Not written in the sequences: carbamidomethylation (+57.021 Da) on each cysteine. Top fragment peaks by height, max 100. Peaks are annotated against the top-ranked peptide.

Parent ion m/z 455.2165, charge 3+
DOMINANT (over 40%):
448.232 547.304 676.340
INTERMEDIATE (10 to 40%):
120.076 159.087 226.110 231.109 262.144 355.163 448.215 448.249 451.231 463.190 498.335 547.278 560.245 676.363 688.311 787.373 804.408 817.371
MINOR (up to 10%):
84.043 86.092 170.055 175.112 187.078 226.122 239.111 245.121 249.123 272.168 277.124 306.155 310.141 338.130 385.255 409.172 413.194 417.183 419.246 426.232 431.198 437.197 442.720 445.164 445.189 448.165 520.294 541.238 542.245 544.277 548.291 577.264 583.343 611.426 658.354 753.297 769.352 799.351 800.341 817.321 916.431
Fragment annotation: immonium E-H2O at 84.04, y2-NH3 at 245.12, a2 at 249.12, b2 at 277.12, int. PQE at 355.16, y3-NH3 at 431.20, y7-NH3^2+ at 442.72, b3-H2O at 445.19, y3 at 448.23, y7^2+ at 451.23, b3 at 463.19, int. WPQE at 541.24, b4-H2O at 542.25, y8^2+ at 544.28, y4 at 547.30, b4 at 560.25, y5 at 676.34, b5 at 688.31, y6-NH3 at 787.37, b6-H2O at 799.35, y6 at 804.41, b7 at 916.43
Best candidate: EFWPQEVWSR (0.99)
Calculated mass: 1362.6357 Da
Mass error: -5.9 ppm
Intensity explained: 51%
Backbone bonds with an ion: 6 of 9
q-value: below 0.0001
Precursor neutral mass: 1362.628 Da

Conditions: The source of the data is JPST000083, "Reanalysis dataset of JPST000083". Organism(s): Homo sapiens. The sample: strain: 414C2 induced pluripotent stem cell line; material: cells. Proteolysis: trypsin. Spectra from TripleTOF 5600.